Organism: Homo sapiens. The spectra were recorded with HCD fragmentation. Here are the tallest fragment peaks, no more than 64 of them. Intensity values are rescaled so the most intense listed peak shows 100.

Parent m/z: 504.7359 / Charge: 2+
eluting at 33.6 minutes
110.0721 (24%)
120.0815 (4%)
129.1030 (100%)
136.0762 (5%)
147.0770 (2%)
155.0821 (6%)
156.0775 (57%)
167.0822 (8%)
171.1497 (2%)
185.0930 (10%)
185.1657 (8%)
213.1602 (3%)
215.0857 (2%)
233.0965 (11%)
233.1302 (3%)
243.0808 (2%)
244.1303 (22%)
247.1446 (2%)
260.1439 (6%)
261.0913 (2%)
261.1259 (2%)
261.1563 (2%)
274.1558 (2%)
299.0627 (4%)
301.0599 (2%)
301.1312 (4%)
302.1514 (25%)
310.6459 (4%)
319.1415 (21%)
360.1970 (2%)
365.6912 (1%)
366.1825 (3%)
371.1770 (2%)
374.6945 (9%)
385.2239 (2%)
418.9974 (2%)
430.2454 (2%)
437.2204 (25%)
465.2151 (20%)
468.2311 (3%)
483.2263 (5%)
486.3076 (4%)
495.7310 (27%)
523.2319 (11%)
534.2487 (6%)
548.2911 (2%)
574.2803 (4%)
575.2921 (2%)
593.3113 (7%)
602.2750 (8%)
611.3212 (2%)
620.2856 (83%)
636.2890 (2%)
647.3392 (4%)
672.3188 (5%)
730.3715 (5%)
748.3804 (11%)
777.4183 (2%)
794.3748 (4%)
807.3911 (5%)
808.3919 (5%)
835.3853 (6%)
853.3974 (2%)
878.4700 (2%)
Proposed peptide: EMKPGFYH
Confidence in the match: 99%
Mods: none | Monoisotopic mass: 1007.4535 Da | Bonds covered: 5 of 7 | Protein match: Heparan sulfate 2-O-sulfotransferase 1 (HS2ST1, Q7LGA3) | Species: Homo sapiens | Neutral mass: 1007.457 Da | Order not shown by the fragments: E1-M2, G5-F6
Assignments:
  110.0721 Imm-H
  120.0815 Imm-F
  136.0762 Imm-Y
  155.0821 int. PG
  156.0775 y1
  233.0965 a2
  243.0808 b2-H2O
  260.1439 int. MK
  261.0913 b2
  301.1312 y2-H2O
  302.1514 int. PGF
  310.6459 y5^2
  319.1415 y2
  366.1825 y6-NH3^2
  371.1770 b3-H2O
  374.6945 y6^2
  430.2454 int. KPGF
  465.2151 int. PGFY
  468.2311 b4-H2O
  495.7310 parent-H2O^2
  523.2319 y4
  620.2856 y5
  672.3188 b6-H2O
  748.3804 y6
  835.3853 b7-H2O
  853.3974 b7